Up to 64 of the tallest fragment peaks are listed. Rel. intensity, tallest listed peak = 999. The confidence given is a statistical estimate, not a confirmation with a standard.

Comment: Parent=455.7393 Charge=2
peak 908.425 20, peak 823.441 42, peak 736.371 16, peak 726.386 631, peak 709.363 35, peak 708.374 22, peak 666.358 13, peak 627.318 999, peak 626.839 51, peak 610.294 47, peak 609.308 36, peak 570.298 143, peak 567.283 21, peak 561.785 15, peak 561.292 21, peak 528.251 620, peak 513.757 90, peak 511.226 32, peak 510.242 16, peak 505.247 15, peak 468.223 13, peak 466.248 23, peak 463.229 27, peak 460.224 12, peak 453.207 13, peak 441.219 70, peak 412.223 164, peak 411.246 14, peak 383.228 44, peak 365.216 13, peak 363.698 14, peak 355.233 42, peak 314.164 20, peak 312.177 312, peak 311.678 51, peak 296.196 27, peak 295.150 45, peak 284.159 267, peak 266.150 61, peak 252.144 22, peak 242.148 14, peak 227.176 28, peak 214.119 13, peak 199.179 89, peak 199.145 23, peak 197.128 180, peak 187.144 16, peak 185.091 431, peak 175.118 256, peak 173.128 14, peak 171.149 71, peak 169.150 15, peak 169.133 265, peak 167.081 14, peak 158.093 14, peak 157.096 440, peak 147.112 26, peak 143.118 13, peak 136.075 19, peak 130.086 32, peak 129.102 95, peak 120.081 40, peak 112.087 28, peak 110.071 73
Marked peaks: imm H (110.071), imm R-NH3 (112.087), a2 (157.096), y1-NH3 (158.093), b2-H2O (167.081), PV-CO internal (169.133), VV-CO internal (171.149), y1 (175.118), b2 (185.091), PV internal (197.128), VV internal (199.145), b3-H2O (266.150), b3 (284.159), y2-NH3 (295.150), PVV internal (296.196), y2 (312.177), y5++ (314.164), a4 (355.233), y6++ (363.698), b4-H2O (365.216), b4 (383.228), y7++ (412.223), y3 (441.219), VSEH internal (453.207), y4-H2O (510.242), y4-NH3 (511.226), y4 (528.251), y5-H2O (609.308), y5-NH3 (610.294), y5 (627.318), y6-H2O (708.374), y6-NH3 (709.363), y6 (726.386), y7 (823.441)
Best candidate: SPVVSEHR, probability 0.99
Error: -3.1 ppm
Explained intensity: 85%
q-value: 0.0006
Source protein: Ataxin-2 (ATXN2, Q99700)
Species: Homo sapiens
Measured neutral mass: 909.464 Da
Termini: one end was not made by the enzyme

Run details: The sample was taken from Homo sapiens. Recorded for this sample: strain: A549; material: cell lysate immunoprecipitate; genotype: FGFR3 overexpression; extract: anti-FLAG immunoprecipitation. Digestion was done with trypsin. Instrument: Orbitrap Exploris 480, HCD.